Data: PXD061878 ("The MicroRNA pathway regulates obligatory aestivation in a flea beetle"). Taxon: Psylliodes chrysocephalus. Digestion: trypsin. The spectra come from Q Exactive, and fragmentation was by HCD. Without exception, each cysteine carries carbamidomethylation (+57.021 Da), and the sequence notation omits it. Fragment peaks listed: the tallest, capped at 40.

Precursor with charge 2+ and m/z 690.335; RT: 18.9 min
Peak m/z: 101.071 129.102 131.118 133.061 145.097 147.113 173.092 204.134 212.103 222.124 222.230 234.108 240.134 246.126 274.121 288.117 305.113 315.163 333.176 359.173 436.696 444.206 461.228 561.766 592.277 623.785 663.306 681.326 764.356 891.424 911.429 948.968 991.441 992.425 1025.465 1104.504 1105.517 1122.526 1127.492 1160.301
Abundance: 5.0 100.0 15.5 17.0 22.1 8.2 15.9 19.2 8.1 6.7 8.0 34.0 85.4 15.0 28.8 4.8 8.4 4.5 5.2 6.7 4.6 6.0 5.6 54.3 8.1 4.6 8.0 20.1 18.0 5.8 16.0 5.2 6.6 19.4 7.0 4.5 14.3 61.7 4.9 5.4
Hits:
1) EKPNFTAMQEGK (confidence 0.99)
Mods: none; Elemental formula: C59H94N16O20S; Theoretical neutral mass: 1378.6551 Da; Share of listed intensity explained: 70%; Precursor neutral mass: 1378.655 Da; Residues whose order the peaks leave open: E1-K2
Explained peaks: 147.11: y_1+, 204.13: y_2+, 333.18: y_3+, 461.23: y_4+, 592.28: y_5+, 663.31: y_6+, 764.36: y_7+, 911.43: y_8+, 1025.47: y_9+, 1122.53: y_10+, 561.77: y_10++, 129.10: y_1-H2O+, 315.16: y_3-H2O+, 444.21: y_4-NH3+, 1104.50: y_10-H2O+, 240.13: b_2-H2O+, 681.33: precursor-H2O++, 145.10: internal TA-CO, 173.09: internal TA, 212.10: internal PN, 359.17: internal PNF, 101.07: imm Q